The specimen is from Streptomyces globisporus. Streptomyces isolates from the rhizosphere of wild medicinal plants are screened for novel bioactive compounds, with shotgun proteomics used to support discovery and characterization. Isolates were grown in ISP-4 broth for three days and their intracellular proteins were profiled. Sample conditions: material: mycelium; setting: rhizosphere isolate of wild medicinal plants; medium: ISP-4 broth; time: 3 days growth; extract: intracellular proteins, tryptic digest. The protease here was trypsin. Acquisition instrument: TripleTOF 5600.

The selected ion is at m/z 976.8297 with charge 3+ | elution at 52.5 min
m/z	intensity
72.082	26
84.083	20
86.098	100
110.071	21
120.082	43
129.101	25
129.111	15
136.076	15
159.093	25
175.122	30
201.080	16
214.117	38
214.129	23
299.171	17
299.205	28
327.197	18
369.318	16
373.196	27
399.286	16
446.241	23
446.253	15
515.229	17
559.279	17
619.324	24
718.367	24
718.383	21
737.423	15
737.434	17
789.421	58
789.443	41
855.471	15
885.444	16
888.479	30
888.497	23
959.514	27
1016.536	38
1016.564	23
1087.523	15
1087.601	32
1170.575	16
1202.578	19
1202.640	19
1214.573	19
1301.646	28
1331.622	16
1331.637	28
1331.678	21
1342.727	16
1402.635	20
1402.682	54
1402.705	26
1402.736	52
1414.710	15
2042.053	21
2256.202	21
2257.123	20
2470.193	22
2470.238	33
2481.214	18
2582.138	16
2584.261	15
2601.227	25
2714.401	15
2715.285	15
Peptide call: GGVIMDVVDAEQAKIAEDAGAVAVMALER
Est. probability: 99%
Molecular formula: C124H210N34O43S2; Mass error: -2.0 ppm; Explained intensity: 35%; Bond coverage: 14 of 28; Species: Streptomyces globisporus; Precursor neutral mass: 2927.467 Da
Ion assignments:
72.082	26	V immonium
84.083	20	n/a
86.098	100	L/I immonium
110.071	21	n/a
120.082	43	n/a
129.101	25	n/a
129.111	15	n/a
136.076	15	n/a
159.093	25	n/a
175.122	30	y_1
201.080	16	n/a
214.117	38	b_3
214.129	23	n/a
299.171	17	int(AGAV)
299.205	28	n/a
327.197	18	b_4
369.318	16	n/a
373.196	27	n/a
399.286	16	n/a
446.241	23	n/a
446.253	15	n/a
515.229	17	n/a
559.279	17	n/a
619.324	24	y_5
718.367	24	n/a
718.383	21	y_6
737.423	15	n/a
737.434	17	n/a
789.421	58	y_7
789.443	41	n/a
855.471	15	n/a
885.444	16	n/a
888.479	30	n/a
888.497	23	y_8
959.514	27	n/a
1016.536	38	n/a
1016.564	23	y_10
1087.523	15	n/a
1087.601	32	y_11
1170.575	16	n/a
1202.578	19	n/a
1202.640	19	y_12
1214.573	19	b_12
1301.646	28	y_25++
1331.622	16	n/a
1331.637	28	n/a
1331.678	21	y_13
1342.727	16	n/a
1402.635	20	n/a
1402.682	54	n/a
1402.705	26	y_14
1402.736	52	n/a
1414.710	15	n/a
2042.053	21	n/a
2256.202	21	n/a
2257.123	20	y_22
2470.193	22	n/a
2470.238	33	n/a
2481.214	18	n/a
2582.138	16	n/a
2584.261	15	y_25-H2O
2601.227	25	n/a
2714.401	15	n/a
2715.285	15	n/a